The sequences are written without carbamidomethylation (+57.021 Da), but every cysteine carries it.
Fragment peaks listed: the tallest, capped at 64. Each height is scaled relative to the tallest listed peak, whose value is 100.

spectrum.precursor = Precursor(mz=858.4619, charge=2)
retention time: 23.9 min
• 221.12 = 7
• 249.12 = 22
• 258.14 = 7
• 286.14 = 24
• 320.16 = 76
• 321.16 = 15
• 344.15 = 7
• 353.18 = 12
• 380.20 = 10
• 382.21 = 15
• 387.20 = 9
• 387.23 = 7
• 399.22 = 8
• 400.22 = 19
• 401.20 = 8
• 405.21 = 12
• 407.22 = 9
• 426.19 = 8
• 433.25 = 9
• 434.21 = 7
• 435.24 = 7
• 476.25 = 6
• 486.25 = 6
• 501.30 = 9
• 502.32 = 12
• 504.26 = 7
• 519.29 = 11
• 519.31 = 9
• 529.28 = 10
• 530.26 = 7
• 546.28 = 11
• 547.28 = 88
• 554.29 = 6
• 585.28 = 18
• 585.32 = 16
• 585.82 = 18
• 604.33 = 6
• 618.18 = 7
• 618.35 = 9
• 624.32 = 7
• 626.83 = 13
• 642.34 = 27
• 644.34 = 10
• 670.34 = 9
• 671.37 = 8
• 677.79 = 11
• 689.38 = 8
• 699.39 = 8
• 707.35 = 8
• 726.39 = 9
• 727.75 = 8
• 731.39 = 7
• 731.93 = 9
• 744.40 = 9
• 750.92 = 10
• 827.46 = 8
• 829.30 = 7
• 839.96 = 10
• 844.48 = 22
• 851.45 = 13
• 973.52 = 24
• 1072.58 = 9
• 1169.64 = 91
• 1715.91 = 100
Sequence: TFALNPVELNDLIEK (0.99)
Modifications: none
Chemical formula: C78H126N18O25
Calculated monoisotopic mass: 1714.9142 Da
Mass error: -2.9 ppm
Explained intensity: 58%
Backbone bonds with an ion: 9 of 14
Protein: Heat shock protein homolog SSE2 (SSE2, P32590)
Protein positions: 539-553
Organism: Saccharomyces cerevisiae
Neutral mass: 1714.909 Da
Stretches of unproven order: T1-F2, N10-D11, L12-K15
What each peak is:
502.32	y4
731.39	y6 +ND
844.48	y7 +L
973.52	y8 +E
1072.58	y9 +V
1169.64	y10 +P
585.32	y10 2+
642.34	y11 2+ +N
249.12	b2 +TF
320.16	b3 +A
433.25	b4 +L
547.28	b5 +N
644.34	b6 +P
258.14	y2-H2O
827.46	y7-NH3
529.28	b5-H2O
530.26	b5-NH3
726.39	b7-NH3
519.29	a5
1715.91	prec
585.82	y10 2+ 13C

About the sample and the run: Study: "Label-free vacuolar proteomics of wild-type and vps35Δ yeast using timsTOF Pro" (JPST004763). The sample originates from Saccharomyces cerevisiae. Experimental condition: strain: BY4741; material: isolated vacuoles; genotype: wild type; time: stationary phase. The protease here was trypsin. Acquired on timsTOF Pro.